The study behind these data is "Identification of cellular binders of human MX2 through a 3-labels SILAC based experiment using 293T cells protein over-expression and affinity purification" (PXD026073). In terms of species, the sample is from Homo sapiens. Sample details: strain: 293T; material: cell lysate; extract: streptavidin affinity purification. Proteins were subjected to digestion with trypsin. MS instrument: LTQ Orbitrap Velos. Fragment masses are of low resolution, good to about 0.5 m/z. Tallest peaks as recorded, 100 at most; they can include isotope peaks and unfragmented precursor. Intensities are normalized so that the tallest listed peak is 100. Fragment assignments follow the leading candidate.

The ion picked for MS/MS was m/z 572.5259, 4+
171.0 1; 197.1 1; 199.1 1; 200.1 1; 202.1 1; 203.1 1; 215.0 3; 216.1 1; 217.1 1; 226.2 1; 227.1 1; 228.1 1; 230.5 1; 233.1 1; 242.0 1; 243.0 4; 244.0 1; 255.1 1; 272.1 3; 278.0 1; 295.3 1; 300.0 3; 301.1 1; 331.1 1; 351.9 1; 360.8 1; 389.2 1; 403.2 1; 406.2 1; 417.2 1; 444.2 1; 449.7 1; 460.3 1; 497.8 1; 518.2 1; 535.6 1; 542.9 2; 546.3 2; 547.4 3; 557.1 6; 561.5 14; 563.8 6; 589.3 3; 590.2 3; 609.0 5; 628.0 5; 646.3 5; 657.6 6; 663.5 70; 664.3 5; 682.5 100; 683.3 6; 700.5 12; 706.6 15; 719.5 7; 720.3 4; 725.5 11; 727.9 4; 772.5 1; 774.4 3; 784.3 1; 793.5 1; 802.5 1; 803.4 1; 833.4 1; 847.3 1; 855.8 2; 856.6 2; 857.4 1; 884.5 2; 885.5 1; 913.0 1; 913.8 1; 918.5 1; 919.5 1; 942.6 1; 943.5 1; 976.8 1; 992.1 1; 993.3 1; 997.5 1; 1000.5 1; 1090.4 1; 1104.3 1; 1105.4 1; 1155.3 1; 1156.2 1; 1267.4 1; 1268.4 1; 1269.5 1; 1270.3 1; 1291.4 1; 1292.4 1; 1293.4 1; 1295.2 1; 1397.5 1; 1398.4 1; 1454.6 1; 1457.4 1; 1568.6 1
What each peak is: 589.3 = y5, 774.4 = y13^2+, 855.8 = y14^2+ +Y, 609.0 = y15^3+ +N, 663.5 = y16^3+ +Y, 725.5 = y17^3+ +E[Carbamidomethyl], 300.0 = b2 +LE[Carbamidomethyl], 646.3 = b10^2+, 727.9 = b11^2+ +Y, 272.1 = a2
Best match: LE[Carbamidomethyl]YNYNSHNVYIMADKQK
P(correct): 0.30
Other candidates: [Carbamidomethyl]-LEYNYNSHNVYIMADKQK - 0.25; LEYNYNSH[Carbamidomethyl]NVYIMADKQK - 0.15
Same sequence; the site is what is uncertain.
Precursor neutral mass: 2286.074 Da